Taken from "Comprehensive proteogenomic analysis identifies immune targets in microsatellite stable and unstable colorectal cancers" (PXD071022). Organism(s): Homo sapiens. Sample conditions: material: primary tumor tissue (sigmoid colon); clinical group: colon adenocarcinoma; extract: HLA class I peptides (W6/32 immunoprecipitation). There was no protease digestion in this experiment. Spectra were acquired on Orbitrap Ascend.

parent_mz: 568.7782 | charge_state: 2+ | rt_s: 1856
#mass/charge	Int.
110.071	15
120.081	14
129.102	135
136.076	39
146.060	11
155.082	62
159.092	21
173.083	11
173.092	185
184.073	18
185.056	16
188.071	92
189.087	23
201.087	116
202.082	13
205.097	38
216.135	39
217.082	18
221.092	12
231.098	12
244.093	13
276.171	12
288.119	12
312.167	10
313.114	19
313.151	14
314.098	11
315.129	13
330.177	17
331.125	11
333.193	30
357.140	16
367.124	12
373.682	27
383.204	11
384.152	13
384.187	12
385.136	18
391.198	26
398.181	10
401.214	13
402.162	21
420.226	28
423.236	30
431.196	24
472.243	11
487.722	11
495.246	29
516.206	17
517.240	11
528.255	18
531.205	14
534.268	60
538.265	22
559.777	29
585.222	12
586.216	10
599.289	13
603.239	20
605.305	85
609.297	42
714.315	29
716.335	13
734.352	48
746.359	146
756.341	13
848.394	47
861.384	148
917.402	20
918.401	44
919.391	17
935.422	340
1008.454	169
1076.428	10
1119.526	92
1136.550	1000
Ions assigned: 110.071 is immonium H, 120.081 is immonium F, 276.171 is b2, 373.682 is y6²⁺, 391.198 is b3, 423.236 is y3, 431.196 is y7²⁺, 528.255 is b4, 538.265 is y4, 559.777 is parent-H2O²⁺, 599.289 is b5, 609.297 is y5, 714.315 is b6, 746.359 is y6, 861.384 is y7, 1008.454 is y8, 1136.550 is parent
Candidates, best first:
#1 KFDHADRTF [confident]
Modifications: none
Mass error: +0.7 ppm
Matched intensity: 46%
Bonds covered: 6 of 8
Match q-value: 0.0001
Protein: Lipopolysaccharide-responsive and beige-like anchor protein (LRBA, P50851)
Location: 2332-2340
Species: Homo sapiens
Measured neutral mass: 1135.542 Da
Likely co-fragmented peptide: AESNEANSKW (2+), giving 201.087 is b2, 205.097 is y1, 288.119 is b3, 333.193 is y2, 402.162 is b4, 420.226 is y3, 531.205 is b5, 534.268 is y4, 605.305 is y5, 734.352 is y6, 848.394 is y7, 935.422 is y8